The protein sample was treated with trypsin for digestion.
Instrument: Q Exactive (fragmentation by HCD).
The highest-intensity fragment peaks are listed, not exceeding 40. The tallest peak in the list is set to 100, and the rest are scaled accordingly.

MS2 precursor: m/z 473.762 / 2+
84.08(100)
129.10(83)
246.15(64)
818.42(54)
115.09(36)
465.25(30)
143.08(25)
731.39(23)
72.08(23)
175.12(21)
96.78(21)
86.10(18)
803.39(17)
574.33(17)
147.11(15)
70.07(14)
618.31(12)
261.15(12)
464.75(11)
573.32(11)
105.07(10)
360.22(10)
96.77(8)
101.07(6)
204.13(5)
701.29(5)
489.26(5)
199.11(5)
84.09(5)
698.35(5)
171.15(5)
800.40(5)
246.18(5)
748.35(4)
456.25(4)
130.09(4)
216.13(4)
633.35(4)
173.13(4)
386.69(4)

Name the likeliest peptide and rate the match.
KSIEEVGGK
Probability: 99%
Next best: none

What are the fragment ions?
147.11: y1, 204.13: y2, 261.15: y3, 360.22: y4, 489.26: y5, 618.31: y6, 731.39: y7, 818.42: y8, 216.13: b2, 800.40: b8, 129.10: y1-H2O, 130.09: y1-NH3, 199.11: b2-NH3, 464.75: precursor-H2O++, 465.25: precursor-NH3++, 72.08: imm(V), 84.08: imm(K-NH3), 86.10: imm(L/I)

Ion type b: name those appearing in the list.
b2 and b8.

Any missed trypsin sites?
The number of missed sites is 1: after K1.